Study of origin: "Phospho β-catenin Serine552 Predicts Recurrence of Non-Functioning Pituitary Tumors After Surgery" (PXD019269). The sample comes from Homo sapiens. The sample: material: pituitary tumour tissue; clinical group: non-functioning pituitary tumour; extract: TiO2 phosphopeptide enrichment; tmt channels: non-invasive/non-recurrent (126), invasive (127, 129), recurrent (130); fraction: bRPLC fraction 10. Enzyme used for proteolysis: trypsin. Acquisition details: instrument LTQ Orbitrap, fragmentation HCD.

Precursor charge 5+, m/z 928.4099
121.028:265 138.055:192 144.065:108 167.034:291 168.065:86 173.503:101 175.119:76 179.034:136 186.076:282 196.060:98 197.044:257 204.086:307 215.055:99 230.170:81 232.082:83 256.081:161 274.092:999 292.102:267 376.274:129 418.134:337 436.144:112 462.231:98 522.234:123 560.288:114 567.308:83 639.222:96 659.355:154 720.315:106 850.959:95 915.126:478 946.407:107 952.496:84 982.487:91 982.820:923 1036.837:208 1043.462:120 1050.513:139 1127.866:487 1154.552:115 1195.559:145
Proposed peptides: not identified